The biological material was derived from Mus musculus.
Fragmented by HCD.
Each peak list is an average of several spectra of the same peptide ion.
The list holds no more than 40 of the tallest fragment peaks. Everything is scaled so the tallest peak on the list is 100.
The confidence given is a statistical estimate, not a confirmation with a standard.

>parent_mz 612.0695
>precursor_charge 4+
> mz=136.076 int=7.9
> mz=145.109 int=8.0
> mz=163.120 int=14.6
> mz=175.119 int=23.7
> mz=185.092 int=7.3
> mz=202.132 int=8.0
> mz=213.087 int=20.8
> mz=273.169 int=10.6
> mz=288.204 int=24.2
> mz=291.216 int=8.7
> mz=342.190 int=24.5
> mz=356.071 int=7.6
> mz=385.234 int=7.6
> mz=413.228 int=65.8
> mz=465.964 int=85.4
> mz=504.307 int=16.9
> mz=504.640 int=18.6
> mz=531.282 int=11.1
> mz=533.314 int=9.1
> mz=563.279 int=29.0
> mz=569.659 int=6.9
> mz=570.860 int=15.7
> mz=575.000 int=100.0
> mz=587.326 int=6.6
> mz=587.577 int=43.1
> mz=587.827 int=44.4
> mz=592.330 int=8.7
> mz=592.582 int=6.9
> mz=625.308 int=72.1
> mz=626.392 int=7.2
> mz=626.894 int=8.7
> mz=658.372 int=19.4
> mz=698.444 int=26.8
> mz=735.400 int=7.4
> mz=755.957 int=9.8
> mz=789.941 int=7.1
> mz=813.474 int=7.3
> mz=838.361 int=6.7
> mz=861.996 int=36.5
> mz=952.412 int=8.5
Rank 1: (itraq4)-GAS(ph)APDPDDVRPLK(itraq4)PC(cam)LLR
Estimated probability: 99%
Next best: none
Mods: an iTRAQ 4-plex tag on the N-terminus, phosphorylation on S3, an iTRAQ 4-plex tag on K14 and carbamidomethylation on C16
Calculated monoisotopic mass: 2444.2491 Da
Intensity explained: 81%
Protein's organism: Mus musculus
Order not shown by the fragments: S3-D6, V10-R11, P12-K14, P15-L17
What each peak is: 145.109 (intact tag) | 175.119 (y1) | 185.092 (int(PD-CO)) | 202.132 (b1) | 213.087 (int(PD)) | 273.169 (b2) | 288.204 (y2) | 342.190 (b3-H3PO4) | 413.228 (b4-H3PO4) | 465.964 (y10(3+)) | 504.307 (y11(3+)) | 504.640 (y11(3+) iso1) | 570.860 (y8(2+)) | 575.000 (y13(3+)) | 587.577 (precursor-H3PO4(4+)) | 587.827 (precursor-H3PO4(4+) iso1) | 625.308 (b6-H3PO4) | 658.372 (y5) | 698.444 (y10(2+)) | 755.957 (y11(2+)) | 813.474 (y12(2+)) | 861.996 (y13(2+)) | 952.412 (b9-H3PO4)